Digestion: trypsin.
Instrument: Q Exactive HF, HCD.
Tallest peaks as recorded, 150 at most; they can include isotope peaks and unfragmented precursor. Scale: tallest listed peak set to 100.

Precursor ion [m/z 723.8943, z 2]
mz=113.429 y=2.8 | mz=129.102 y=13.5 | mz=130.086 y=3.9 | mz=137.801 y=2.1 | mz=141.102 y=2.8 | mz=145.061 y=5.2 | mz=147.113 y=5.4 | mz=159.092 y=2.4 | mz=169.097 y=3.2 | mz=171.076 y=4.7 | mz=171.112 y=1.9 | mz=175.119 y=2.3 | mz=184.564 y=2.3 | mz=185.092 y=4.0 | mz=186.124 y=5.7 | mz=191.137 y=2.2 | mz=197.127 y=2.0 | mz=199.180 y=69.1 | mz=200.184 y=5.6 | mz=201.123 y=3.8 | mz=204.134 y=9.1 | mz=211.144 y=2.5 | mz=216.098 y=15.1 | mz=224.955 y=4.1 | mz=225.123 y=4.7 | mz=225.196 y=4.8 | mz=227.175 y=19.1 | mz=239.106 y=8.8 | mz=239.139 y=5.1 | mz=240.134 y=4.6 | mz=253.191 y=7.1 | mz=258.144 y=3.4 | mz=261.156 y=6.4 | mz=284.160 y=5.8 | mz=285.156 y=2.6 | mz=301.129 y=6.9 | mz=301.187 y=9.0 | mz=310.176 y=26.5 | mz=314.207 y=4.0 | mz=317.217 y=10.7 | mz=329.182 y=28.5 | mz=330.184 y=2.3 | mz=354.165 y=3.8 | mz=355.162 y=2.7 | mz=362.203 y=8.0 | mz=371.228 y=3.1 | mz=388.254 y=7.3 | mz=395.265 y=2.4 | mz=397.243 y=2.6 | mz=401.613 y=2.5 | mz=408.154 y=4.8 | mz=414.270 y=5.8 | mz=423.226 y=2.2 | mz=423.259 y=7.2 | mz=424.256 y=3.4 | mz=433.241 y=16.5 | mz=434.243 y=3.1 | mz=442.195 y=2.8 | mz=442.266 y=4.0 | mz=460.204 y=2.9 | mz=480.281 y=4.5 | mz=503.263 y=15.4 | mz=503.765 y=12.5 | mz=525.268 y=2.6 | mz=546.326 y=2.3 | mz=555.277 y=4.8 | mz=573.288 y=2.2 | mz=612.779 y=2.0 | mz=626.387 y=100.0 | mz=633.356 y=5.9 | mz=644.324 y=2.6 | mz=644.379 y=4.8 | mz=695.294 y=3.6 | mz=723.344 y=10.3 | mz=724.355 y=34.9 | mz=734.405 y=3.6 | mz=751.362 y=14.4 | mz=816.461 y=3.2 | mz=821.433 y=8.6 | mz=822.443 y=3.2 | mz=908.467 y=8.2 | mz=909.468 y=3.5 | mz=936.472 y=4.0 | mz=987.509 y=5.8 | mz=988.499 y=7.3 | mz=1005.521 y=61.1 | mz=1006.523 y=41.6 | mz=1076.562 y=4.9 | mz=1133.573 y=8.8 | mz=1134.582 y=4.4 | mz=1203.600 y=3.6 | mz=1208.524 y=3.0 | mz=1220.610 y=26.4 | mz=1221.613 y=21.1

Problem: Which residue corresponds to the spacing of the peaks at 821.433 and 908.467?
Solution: The interval measures 87.034 and matches serine (S), residue mass 87.032.

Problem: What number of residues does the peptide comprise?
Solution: The peptide has 15 residues.

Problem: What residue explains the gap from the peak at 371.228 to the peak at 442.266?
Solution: Observed 71.038, residue mass 71.037, matched to alanine (A).

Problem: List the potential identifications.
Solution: LISGAPSSTSIATNK, 0.99

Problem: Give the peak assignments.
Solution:
y1-H2O 129.102
y1-NH3 130.086
AP-CO internal 141.102
SG internal 145.061
y1 147.113
AP internal 169.097
PS internal 185.092
a2 199.180
a2 M+1 200.184
IS internal 201.123
TN internal 216.098
b2 227.175
ISG-H2O internal 240.134
ISG internal 258.144
y2 261.156
b3 314.207
ISGA internal 329.182
ISGA internal M+1 330.184
y3 362.203
b4 371.228
a5 414.270
b5-H2O 424.256
y4 433.241
y4 M+1 434.243
b5 442.266
PSSTS internal 460.204
y10++ 503.263
y10++ M+1 503.765
y5 546.326
PSSTSI internal 573.288
y6 633.356
y7 734.405
y8 821.433
y8 M+1 822.443
y9 908.467
y9 M+1 909.468
y10-H2O 987.509
y10-NH3 988.499
y10 1005.521
y10 M+1 1006.523
y11 1076.562
y12 1133.573
y12 M+1 1134.582
y13 1220.610
y13 M+1 1221.613

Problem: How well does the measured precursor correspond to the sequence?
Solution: The deviation from the calculated m/z of 723.8936 is +1.0 ppm.

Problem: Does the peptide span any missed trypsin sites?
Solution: No missed cleavages.

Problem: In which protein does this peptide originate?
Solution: Uncharacterized protein (AXX17_At3g04370, A0A178V5M3, Arabidopsis thaliana), residues 55 to 69 (shared; other genes: 3).